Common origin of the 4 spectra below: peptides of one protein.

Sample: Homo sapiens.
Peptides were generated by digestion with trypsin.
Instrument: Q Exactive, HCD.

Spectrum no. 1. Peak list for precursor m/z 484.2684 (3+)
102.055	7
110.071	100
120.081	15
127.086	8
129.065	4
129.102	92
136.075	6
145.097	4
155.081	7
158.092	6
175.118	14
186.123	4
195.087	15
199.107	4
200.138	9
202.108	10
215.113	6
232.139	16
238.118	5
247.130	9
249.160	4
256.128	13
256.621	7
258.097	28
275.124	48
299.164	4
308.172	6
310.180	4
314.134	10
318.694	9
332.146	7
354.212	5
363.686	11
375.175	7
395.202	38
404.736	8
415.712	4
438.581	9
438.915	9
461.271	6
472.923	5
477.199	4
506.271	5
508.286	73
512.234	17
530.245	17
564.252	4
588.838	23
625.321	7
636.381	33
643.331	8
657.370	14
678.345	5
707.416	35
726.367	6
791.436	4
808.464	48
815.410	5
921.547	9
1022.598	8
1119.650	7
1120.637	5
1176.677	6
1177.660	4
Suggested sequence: HHGPTITAKLYGR
Assignment confidence: 99%
Peak labels: {"imm. H": 110.071, "internal-GP-CO": 127.086, "imm. Y": 136.075, "internal-GP": 155.081, "y1-NH3": 158.092, "y1": 175.118, "internal-HG": 195.087, "internal-PT": 199.107, "internal-AK": 200.138, "y2-NH3": 215.113, "y2": 232.139, "internal-GPT-H2O": 238.118, "a2": 247.130, "internal-GPT": 256.128, "b5-H2O 2+": 256.621, "b2": 275.124, "y5-NH3 2+": 310.180, "b3-H2O": 314.134, "y5 2+": 318.694, "b3": 332.146, "y6 2+": 354.212, "b7-H2O 2+": 363.686, "y3": 395.202, "y7 2+": 404.736, "y12 3+": 438.581, "y12 3+ 13C": 438.915, "y4": 508.286, "b5-H2O": 512.234, "b5": 530.245, "y11 2+": 588.838, "b6-H2O": 625.321, "y5": 636.381, "b6": 643.331, "y12 2+": 657.370, "y6": 707.416, "b7-H2O": 726.367, "y7-NH3": 791.436, "y7": 808.464, "b8": 815.410, "y8": 921.547, "y9": 1022.598, "y10": 1119.650, "y11": 1176.677}

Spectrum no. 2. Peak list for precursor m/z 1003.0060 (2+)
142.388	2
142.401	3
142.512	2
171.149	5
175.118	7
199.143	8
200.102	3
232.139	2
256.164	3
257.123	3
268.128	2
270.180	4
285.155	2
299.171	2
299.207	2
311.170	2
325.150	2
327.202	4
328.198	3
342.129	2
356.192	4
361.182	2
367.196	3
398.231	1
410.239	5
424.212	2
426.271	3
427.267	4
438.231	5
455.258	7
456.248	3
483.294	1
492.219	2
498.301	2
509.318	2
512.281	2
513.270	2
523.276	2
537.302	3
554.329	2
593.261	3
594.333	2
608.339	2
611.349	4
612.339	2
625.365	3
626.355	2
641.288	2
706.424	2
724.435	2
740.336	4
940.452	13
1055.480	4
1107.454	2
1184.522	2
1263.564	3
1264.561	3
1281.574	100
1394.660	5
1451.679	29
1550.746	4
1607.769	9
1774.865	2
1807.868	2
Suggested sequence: VVAQGVGIPEDSIFTMADR
Assignment confidence: 99%
Peak labels: {"a2": 171.149, "y1": 175.118, "b2": 199.143, "internal-AQ": 200.102, "internal-AQG": 257.123, "b3": 270.180, "internal-QGV": 285.155, "internal-VAQ": 299.171, "internal-GVGI": 327.202, "internal-PED": 342.129, "internal-VAQG": 356.192, "y3": 361.182, "a5": 427.267, "b5-NH3": 438.231, "b5": 455.258, "y4": 492.219, "b6-NH3": 537.302, "b6": 554.329, "b7": 611.349, "y11 2+": 641.288, "b8-H2O": 706.424, "b8": 724.435, "y6": 740.336, "y8": 940.452, "y9": 1055.480, "y10": 1184.522, "y11-H2O": 1263.564, "y11-H2O 13C": 1264.561, "y11": 1281.574, "y12": 1394.660, "y13": 1451.679, "y14": 1550.746, "y15": 1607.769}

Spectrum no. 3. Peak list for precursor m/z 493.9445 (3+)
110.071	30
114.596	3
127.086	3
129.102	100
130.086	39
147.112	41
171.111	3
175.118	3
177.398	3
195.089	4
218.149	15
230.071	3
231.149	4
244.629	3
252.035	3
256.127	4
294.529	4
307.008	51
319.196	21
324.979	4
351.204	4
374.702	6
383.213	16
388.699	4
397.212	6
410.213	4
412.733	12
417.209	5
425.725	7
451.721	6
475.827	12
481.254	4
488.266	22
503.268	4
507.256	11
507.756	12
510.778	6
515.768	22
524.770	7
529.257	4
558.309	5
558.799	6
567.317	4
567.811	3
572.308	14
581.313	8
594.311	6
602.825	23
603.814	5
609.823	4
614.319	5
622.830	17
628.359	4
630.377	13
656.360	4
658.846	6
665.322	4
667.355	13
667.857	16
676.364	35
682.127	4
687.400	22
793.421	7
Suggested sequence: KFSRHHGPTITAK
Assignment confidence: 99%
Peak labels: {"imm. H": 110.071, "y1-H2O": 129.102, "y1-NH3": 130.086, "y1": 147.112, "internal-HG": 195.089, "y2": 218.149, "internal-GPT": 256.127, "y3": 319.196, "b6-NH3 2+": 388.699, "b6 2+": 397.212, "y8 2+": 412.733, "b7-NH3 2+": 417.209, "b7 2+": 425.725, "p-NH3 3+": 488.266, "b9-H2O 2+": 515.768, "b9 2+": 524.770, "b10-H2O 2+": 572.308, "b10 2+": 581.313, "y11-NH3 2+": 594.311, "y11 2+": 602.825, "b11-H2O 2+": 622.830, "y6": 630.377, "b5": 656.360, "b12-NH3 2+": 658.846, "b12 2+": 667.355, "y12-NH3 2+": 667.857, "y12 2+": 676.364, "y7": 687.400, "b6": 793.421}

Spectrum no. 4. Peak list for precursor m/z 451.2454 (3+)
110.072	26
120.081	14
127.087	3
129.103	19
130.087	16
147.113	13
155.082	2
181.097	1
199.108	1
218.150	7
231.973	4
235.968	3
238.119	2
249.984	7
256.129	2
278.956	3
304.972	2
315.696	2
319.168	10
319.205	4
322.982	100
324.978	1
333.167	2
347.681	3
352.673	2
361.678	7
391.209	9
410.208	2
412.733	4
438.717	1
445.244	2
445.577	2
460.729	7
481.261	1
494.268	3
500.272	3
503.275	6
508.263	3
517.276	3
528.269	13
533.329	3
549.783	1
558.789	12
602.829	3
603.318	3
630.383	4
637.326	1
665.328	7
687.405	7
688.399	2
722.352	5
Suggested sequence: FSRHHGPTITAK
Assignment confidence: 99%
Peak labels: {"imm. H": 110.072, "imm. F": 120.081, "internal-GP-CO": 127.087, "y1-H2O": 129.103, "y1-NH3": 130.087, "y1": 147.113, "internal-GP": 155.082, "internal-PT-H2O": 181.097, "internal-PT": 199.108, "y2": 218.150, "internal-GPT-H2O": 238.119, "internal-GPT": 256.129, "y6 2+": 315.696, "b5 2+": 333.167, "b6-H2O 2+": 352.673, "b6 2+": 361.678, "b3": 391.209, "b7 2+": 410.208, "y8 2+": 412.733, "p-H2O 3+": 445.244, "p-NH3 3+": 445.577, "b8 2+": 460.729, "y9 2+": 481.261, "a4": 500.272, "b9-H2O 2+": 508.263, "b9 2+": 517.276, "b4": 528.269, "y5": 533.329, "b10-H2O 2+": 558.789, "y11 2+": 602.829, "b11 2+": 603.318, "y6": 630.383, "b5": 665.328, "y7": 687.405, "b6": 722.352}

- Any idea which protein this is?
  Protein AMBP (AMBP, P02760).

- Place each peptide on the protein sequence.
  KFSRHHGPTITAK (137-149), FSRHHGPTITAK (138-149), HHGPTITAKLYGR (141-153), VVAQGVGIPEDSIFTMADR (167-185).

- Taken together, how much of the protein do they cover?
  Covered: 36 of 352 residues = 10%.